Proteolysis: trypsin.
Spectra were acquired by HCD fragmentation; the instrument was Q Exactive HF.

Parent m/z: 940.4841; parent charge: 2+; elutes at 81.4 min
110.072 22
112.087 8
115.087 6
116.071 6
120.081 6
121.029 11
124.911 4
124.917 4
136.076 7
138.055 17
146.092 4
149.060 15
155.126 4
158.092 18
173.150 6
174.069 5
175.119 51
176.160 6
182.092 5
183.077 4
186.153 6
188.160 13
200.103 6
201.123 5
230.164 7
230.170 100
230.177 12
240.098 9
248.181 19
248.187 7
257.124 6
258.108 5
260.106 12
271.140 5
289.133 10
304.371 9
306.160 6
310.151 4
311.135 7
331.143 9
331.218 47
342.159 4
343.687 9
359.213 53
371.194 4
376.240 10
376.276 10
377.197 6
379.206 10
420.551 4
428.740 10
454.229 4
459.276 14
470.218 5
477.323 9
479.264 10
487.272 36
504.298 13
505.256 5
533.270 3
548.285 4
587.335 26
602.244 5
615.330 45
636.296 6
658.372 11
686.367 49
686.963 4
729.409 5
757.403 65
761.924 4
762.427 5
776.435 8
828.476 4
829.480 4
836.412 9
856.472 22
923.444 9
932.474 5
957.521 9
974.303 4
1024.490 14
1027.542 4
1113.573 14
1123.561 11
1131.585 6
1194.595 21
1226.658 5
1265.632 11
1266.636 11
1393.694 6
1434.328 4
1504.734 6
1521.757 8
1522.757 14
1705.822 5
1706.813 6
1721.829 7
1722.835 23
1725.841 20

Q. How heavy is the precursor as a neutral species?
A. Evaluating 2 × (m/z − 1.00728) gives 1878.954 Da.

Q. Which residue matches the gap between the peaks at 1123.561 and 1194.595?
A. A residue mass of 71.037, that of alanine (A), matches the observed gap of 71.034.

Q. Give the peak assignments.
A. 112.087 [imm. R-17] | 158.092 [y1-17] | 175.119 [y1] | 200.103 [internal QA] | 201.123 [internal VT] | 230.170 [intact tag] | 257.124 [internal QQ] | 260.106 [internal MQ] | 271.140 [internal QAA] | 289.133 [y2-17] | 306.160 [y2] | 331.143 [internal MQA] | 331.218 [a1] | 359.213 [b1] | 377.197 [y3] | 459.276 [a2] | 487.272 [b2] | 505.256 [y4] | 587.335 [a3] | 615.330 [b3] | 636.296 [y5] | 658.372 [a4] | 686.367 [b4] | 729.409 [a5] | 757.403 [b5] | 828.476 [a6] | 836.412 [y7] | 856.472 [b6] | 923.444 [y8] | 957.521 [b7] | 1024.490 [y9] | 1113.573 [b9-18] | 1123.561 [y10] | 1131.585 [b9] | 1194.595 [y11] | 1226.658 [b10-18] | 1265.632 [y12] | 1266.636 [y12 M+1] | 1393.694 [y13] | 1504.734 [y14-17] | 1521.757 [y14] | 1522.757 [y14 M+1]

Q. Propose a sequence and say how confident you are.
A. [TMT6plex]-EQQAAVTSSIMQAMR
Confidence in the match: 99%

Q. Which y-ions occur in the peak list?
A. y1, y2, y3, y4, y5, y7, y8, y9, y10, y11, y12, y13 and y14.

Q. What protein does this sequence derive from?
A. Enhancer of mRNA-decapping protein 4 (EDC4, Q6P2E9), residues 1233 to 1247.

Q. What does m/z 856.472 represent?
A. m/z 856.472 is identified as b6, representing the first 6 residues (EQQAAV), charge 1+.